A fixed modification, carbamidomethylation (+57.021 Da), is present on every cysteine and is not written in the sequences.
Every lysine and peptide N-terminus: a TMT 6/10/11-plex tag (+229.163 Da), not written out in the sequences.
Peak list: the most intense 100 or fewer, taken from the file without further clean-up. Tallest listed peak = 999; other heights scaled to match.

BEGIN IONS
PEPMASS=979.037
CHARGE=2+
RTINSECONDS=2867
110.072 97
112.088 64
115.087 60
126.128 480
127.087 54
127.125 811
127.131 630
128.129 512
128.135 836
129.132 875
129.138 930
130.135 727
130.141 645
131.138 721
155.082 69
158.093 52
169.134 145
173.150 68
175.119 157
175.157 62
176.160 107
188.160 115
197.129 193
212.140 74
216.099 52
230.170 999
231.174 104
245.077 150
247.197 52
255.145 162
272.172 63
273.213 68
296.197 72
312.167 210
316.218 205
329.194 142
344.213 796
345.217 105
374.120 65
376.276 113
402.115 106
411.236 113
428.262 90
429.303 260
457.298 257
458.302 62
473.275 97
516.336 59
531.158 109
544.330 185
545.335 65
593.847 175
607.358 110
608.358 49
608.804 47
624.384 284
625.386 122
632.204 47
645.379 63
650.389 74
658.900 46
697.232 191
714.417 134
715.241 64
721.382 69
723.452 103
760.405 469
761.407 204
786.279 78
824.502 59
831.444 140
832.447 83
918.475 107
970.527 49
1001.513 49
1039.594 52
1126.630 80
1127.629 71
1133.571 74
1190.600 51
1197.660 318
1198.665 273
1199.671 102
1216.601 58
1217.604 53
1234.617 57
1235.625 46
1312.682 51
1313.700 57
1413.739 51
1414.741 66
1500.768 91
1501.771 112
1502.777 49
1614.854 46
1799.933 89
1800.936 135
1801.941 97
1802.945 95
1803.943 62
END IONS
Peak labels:
112.09: immonium R-NH3
126.13: reporter
127.09: int GP-CO
127.13: reporter
127.13: reporter
128.13: reporter
128.14: reporter
129.13: reporter
129.14: reporter
130.14: reporter
130.14: reporter
131.14: reporter
155.08: int GP
158.09: y1-NH3+
169.13: int VP-CO
175.12: y1+
197.13: int VP
216.10: int TN
230.17: tag ion
231.17: tag ion isotope
255.15: y2-NH3+
272.17: y2+
296.20: int VPV
312.17: y3-NH3+
316.22: a1+
329.19: y3+
344.21: b1+
345.22: b1+ isotope
411.24: y4-NH3+
428.26: y4+
429.30: a2+
457.30: b2+
458.30: b2+ isotope
516.34: a3+
544.33: b3+
545.34: b3+ isotope
607.36: y6-NH3+
608.36: y6-NH3+ isotope
624.38: y6+
625.39: y6+ isotope
645.38: b4+
723.45: y7+
760.41: b5+
761.41: b5+ isotope
824.50: y8+
831.44: b6+
832.45: b6+ isotope
918.48: b7+
970.53: p-NH3++
1001.51: b8-H2O+
1039.59: y10+
1126.63: y11+
1127.63: y11+ isotope
1133.57: b9+
1197.66: y12+
1198.67: y12+ isotope
1199.67: y12+ 2nd isotope
1216.60: b10-H2O+
1217.60: b10-H2O+ isotope
1234.62: b10+
1235.63: b10+ isotope
1312.68: y13+
1413.74: y14+
1414.74: y14+ isotope
1500.77: y15+
1501.77: y15+ isotope
1502.78: y15+ 2nd isotope
Best hit: NLSTDASTNTVPVVGPR
Confidence: very strong
Elemental formula: C80[13C]4H142N23[15N]O29
Calculated mass: 1956.0479 Da
Bond coverage: 14 of 16
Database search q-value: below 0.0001
Protein match: La-related protein 4B (Larp4b, Q6A0A2)
Precursor neutral mass: 1956.059 Da

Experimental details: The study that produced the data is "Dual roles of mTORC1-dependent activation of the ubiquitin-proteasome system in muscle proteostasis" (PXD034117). Organism of origin: Mus musculus. Sample conditions: material: skeletal muscle. The sample was digested using trypsin. The instrument used was Q Exactive HF.